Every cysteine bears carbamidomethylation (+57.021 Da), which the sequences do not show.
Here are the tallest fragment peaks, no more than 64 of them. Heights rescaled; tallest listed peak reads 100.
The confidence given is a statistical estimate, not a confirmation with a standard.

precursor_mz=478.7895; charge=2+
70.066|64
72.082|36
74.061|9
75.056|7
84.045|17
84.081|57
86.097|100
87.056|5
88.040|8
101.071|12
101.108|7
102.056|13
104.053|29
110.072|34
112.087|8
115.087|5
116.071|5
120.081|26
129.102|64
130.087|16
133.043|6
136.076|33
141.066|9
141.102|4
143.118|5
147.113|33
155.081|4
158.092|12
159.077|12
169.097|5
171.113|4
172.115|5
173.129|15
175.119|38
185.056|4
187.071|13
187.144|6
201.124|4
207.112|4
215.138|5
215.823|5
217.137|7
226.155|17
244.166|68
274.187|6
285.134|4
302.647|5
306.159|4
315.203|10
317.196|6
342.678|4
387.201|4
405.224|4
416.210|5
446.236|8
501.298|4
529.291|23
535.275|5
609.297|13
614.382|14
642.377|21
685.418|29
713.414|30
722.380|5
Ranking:
1. RGMAIIAPK (99%)
Theoretical neutral mass: 955.5637 Da
Mass error: +0.8 ppm
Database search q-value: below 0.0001
Residues the ladder does not order: R1-A4
Peak annotations: Imm-P at 70.066, Imm-K-NH3 at 84.081, Imm-L/I at 86.097, Imm-K at 101.108, Imm-M at 104.053, Imm-R-NH3 at 112.087, y1-H2O at 129.102, y1-NH3 at 130.087, y1 at 147.113, y2-H2O at 226.155, y2 at 244.166, y3 at 315.203, b4 at 416.210, a5 at 501.298, b5 at 529.291, a6 at 614.382, b6 at 642.377, a7 at 685.418, b7 at 713.414
Likely interfering peptide: HKSEMVIYEAAR [z=3] - y1 at 175.119, y3 at 317.196, y4 at 446.236, y5 at 609.297, y6 at 722.380

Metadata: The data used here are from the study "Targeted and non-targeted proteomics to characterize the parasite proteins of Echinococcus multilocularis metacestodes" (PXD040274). Species: Echinococcus multilocularis. Recorded for this sample: material: metacestode vesicle tissue; method: nanoLC C18, Q Exactive, data-dependent label-free. Protease: trypsin. Fragmentation used: HCD.